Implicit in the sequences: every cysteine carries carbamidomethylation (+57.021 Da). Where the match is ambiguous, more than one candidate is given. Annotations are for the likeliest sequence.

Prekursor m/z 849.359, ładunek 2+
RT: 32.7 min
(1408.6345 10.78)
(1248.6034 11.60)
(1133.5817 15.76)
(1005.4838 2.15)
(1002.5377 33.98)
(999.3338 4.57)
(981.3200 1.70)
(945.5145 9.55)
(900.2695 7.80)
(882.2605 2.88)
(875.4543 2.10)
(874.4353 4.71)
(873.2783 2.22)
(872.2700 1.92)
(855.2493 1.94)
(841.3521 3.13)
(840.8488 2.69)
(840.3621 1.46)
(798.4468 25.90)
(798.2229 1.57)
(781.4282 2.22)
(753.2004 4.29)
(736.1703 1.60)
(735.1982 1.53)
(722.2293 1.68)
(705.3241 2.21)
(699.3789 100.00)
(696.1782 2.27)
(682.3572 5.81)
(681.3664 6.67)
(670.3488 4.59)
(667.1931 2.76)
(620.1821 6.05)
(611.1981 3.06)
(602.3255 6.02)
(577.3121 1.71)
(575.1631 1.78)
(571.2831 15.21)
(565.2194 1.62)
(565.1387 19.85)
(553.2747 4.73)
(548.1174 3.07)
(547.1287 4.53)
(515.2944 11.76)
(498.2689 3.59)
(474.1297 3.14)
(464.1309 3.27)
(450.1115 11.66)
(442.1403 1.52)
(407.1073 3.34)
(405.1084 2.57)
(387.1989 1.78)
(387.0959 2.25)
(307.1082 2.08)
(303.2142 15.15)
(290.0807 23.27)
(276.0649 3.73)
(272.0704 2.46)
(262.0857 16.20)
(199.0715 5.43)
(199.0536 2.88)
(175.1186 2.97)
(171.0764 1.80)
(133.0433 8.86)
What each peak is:
303.2142  y2 +RK
515.2944  y4 +PD
602.3255  y5 +S
699.3789  y6 +P
798.4468  y7 +V
945.5145  y8 +F
1002.5377  y9 +G
1133.5817  y10 +M
1248.6034  y11 +D
1408.6345  y12 +C
290.0807  b2 +CE
450.1115  b3 +C
565.1387  b4 +D
696.1782  b5 +M
753.2004  b6 +G
900.2695  b7 +F
999.3338  b8 +V
498.2689  y4-NH3
681.3664  y6-H2O
682.3572  y6-NH3
781.4282  y7-NH3
272.0704  b2-H2O
547.1287  b4-H2O
882.2605  b7-H2O
981.3200  b8-H2O
133.0433  a1
262.0857  a2
872.2700  a7
840.8488  parent-NH3(2+)
276.0649  CD internal
387.0959  ECD-H2O internal
405.1084  ECD internal
407.1073  CDM internal
464.1309  CDMG internal
553.2747  PSPDR internal
841.3521  parent-NH3(2+) M+1
Sequences that fit: {"CECDMGFVPSPDRK": "very high, 99%"}
Modified residues: only the fixed ones
Formula: C69H108N20O24S3
Calculated monoisotopic mass: 1696.7007 Da
Intensity explained: 82%
Bonds covered: 10 of 13
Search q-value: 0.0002
Neutral mass: 1696.703 Da
Residues the ladder does not order: C1-E2, P11-D12, R13-K14

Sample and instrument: The biological source of the sample is Sus scrofa domesticus. Conditions of this sample: material: decellularized heart extracellular matrix hydrogel. Protease used: trypsin. Spectra were acquired by HCD fragmentation; the instrument was Q Exactive HF.